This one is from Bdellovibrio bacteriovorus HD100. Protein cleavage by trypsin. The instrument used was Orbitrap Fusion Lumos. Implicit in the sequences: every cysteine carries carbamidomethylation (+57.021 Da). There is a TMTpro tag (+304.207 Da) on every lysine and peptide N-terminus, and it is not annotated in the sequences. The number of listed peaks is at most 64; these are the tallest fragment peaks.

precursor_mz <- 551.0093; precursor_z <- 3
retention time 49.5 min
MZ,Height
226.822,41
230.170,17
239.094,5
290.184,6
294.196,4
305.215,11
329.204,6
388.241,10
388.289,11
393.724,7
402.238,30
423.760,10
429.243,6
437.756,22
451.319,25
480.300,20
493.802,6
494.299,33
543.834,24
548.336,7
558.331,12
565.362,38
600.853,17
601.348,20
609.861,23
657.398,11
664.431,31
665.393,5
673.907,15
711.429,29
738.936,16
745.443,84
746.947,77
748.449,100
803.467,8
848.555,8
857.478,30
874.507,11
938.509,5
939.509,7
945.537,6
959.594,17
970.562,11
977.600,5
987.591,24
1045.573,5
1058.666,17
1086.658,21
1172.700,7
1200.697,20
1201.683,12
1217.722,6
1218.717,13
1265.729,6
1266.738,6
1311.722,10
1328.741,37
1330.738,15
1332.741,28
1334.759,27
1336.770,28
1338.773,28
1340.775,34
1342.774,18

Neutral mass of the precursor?
It is 1650.006 Da, since (m/z − 1.00728) × 3 gives that value.

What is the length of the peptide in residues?
Number of residues: 9.

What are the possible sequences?
NRVEAIVNK [99%]

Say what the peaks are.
{"tag ion": 305.215, "b3-NH3++": 329.204, "b4-NH3++": 393.724, "b4++": 402.238, "b5-NH3++": 429.243, "b5++": 437.756, "y1": 451.319, "y6-H2O++": 480.300, "b6++": 494.299, "b7++": 543.834, "y2-NH3": 548.336, "b2-NH3": 558.331, "y2": 565.362, "b8++": 600.853, "b3-NH3": 657.398, "y3": 664.431, "b4": 803.467, "y5": 848.555, "b5-NH3": 857.478, "b5": 874.507, "a6": 959.594, "b6-NH3": 970.562, "y6": 977.600, "b6": 987.591, "a7": 1058.666, "b7": 1086.658, "a8": 1172.700, "b8": 1200.697}

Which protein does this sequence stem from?
Pmm protein (pmm, Q6MRQ8), residues 445 to 453.

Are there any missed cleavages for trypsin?
After R2; 1 in total.

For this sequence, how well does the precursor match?
Since the calculated m/z is 551.0097, the error works out to -0.8 ppm.

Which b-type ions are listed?
b4, b5, b6, b7 and b8.